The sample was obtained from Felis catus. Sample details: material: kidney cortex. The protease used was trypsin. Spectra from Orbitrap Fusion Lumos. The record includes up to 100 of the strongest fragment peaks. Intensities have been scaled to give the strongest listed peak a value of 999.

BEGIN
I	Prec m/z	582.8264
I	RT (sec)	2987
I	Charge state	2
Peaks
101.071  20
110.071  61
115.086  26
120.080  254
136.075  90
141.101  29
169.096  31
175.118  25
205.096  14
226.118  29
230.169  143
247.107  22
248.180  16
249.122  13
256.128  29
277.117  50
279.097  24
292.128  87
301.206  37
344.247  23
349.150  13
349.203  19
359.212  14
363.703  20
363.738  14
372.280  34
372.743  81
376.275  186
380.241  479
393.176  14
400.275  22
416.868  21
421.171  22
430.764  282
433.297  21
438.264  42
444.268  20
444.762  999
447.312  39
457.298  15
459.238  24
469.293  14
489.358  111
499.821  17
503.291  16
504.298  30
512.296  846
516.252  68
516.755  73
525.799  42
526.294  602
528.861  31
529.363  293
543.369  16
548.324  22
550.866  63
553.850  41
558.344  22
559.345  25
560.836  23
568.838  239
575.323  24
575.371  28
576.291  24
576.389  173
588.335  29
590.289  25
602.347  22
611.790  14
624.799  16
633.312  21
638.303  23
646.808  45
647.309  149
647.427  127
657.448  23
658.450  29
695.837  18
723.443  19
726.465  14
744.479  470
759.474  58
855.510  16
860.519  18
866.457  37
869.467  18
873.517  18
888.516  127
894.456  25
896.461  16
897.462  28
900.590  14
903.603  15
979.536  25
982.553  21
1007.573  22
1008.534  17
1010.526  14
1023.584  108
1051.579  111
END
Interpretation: SGFEPASLK[TMT6plex] (prob. 99%)
Formula: C50[13C]4H86N11[15N]O16; Theoretical neutral mass: 1163.6389 Da; Share of listed intensity explained: 22%; Bonds covered: 6 of 8; Stretches of unproven order: S1-F3
Peak annotations:
120.080 F immonium
230.169 cleaved tag
292.128 b3
363.738 y5-H2O++
372.743 y5++
376.275 y1
393.176 a4
421.171 b4
489.358 y2
576.389 y3
647.427 y4
726.465 y5-H2O
744.479 y5
855.510 y6-H2O
873.517 y6